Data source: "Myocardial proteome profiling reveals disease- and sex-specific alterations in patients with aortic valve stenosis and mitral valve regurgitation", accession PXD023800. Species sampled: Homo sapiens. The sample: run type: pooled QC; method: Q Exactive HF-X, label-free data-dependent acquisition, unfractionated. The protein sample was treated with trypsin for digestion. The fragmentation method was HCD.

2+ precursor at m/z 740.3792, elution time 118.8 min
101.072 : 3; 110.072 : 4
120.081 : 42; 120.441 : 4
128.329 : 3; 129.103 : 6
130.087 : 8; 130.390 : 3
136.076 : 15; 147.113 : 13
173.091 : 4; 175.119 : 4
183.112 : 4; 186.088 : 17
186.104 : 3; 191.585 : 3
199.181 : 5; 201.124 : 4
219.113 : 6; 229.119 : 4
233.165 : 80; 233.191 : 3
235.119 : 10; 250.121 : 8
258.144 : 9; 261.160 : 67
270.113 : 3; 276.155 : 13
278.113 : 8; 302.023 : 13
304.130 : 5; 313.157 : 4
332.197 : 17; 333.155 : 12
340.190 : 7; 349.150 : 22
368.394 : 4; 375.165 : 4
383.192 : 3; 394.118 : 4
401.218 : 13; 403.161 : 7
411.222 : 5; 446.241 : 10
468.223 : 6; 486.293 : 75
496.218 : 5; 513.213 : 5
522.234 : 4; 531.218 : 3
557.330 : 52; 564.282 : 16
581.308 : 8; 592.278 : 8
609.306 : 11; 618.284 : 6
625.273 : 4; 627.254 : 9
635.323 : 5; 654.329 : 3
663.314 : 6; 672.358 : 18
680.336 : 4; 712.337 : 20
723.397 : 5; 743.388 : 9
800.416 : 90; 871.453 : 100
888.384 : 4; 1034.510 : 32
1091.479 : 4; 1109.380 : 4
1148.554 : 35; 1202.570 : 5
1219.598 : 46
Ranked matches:
  LFANYAGADAPIEK, 0.99
Formula: C68H102N16O21
Calculated mass: 1478.7405 Da
Precursor error: +2.2 ppm
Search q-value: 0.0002
Cleavage: one end was not made by the enzyme
Order taken from the database: L1-F2, P11-I12
Assignments:
- immonium F, 120.08
- y1-H2O, 129.10
- y1-NH3, 130.09
- immonium Y, 136.08
- y1, 147.11
- int(AN), 186.09
- int(FA), 219.11
- a2, 233.17
- int(NY-CO), 250.12
- y2-H2O, 258.14
- b2, 261.16
- y2, 276.16
- int(NY), 278.11
- b3, 332.20
- int(FAN), 333.16
- int(PIE), 340.19
- int(ANY), 349.15
- int(APIE), 411.22
- b4, 446.24
- y4, 486.29
- int(FANY), 496.22
- y5, 557.33
- a5, 581.31
- b5-NH3, 592.28
- b5, 609.31
- b6-NH3, 663.31
- y6, 672.36
- b6, 680.34
- y7, 743.39
- y8, 800.42
- y9, 871.45
- y10, 1034.51
- y11, 1148.55
- y12-NH3, 1202.57
- y12, 1219.60